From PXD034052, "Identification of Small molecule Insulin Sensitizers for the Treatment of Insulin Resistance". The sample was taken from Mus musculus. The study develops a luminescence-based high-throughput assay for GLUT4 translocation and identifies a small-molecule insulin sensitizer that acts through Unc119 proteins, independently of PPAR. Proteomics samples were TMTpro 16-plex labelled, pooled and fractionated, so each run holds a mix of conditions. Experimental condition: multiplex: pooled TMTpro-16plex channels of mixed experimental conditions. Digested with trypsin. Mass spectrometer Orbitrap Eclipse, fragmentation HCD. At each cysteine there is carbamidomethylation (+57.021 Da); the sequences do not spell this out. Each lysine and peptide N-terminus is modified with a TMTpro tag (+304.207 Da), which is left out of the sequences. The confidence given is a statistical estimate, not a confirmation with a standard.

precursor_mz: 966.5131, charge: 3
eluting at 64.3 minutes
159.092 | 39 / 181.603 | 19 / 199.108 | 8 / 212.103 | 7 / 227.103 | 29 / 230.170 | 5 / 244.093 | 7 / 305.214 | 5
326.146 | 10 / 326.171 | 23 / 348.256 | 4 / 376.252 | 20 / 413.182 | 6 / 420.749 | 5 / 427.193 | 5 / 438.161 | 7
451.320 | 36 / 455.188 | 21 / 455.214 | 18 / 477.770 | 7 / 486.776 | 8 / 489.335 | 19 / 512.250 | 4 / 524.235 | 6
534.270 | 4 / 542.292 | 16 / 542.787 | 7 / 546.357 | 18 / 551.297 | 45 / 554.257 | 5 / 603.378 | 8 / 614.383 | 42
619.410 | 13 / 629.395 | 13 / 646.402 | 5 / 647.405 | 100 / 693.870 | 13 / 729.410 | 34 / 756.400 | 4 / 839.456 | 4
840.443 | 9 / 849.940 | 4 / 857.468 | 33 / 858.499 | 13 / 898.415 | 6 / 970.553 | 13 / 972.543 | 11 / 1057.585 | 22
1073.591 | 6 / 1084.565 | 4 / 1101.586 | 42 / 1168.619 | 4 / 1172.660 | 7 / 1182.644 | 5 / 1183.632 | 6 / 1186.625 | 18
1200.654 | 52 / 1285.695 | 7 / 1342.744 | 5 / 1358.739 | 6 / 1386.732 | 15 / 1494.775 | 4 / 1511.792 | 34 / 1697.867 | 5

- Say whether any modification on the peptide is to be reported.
  Negative.

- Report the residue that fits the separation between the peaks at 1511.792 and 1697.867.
  Measured gap 186.075 versus residue mass 186.079: a match to tryptophan (W).

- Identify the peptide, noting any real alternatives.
  1) ALGTPNNEVWPEVESLQDYK (confidence 0.99)

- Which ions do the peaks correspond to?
  159.09 imm W, 199.11 int. TP, 212.10 int. PN, 227.10 int. PE, 244.09 int. NE, 305.21 whole tag, 326.15 int. PNN, 326.17 int. PEV, 348.26 a(1), 376.25 b(1), 413.18 int. WPE, 427.19 int. TPNN, 451.32 y(1), 455.19 int. PNNE, 455.21 int. PEVE, 489.34 b(2), 512.25 int. EVWP, 546.36 b(3), 554.26 int. PNNEV, 614.38 y(2), 619.41 a(4), 629.40 b(4)-H2O, 647.41 b(4), 729.41 y(3), 756.40 y(10)++, 839.46 y(4)-H2O, 840.44 y(4)-NH3, 857.47 y(4), 858.50 b(6), 970.55 y(5), 972.54 b(7), 1057.59 y(6), 1073.59 a(8), 1084.57 b(8)-NH3, 1101.59 b(8), 1168.62 y(7)-H2O, 1172.66 a(9), 1182.64 b(9)-H2O, 1183.63 b(9)-NH3, 1186.63 y(7), 1200.65 b(9), 1285.70 y(8), 1358.74 a(10), 1386.73 b(10), 1494.78 y(10)-NH3, 1511.79 y(10), 1697.87 y(11)

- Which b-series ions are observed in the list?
  b1, b2, b3, b4, b6, b7, b8, b9 and b10.

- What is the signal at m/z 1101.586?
  Assignment for m/z 1101.586: b(8), i.e. the first 8 residues (ALGTPNNE), charge 1+.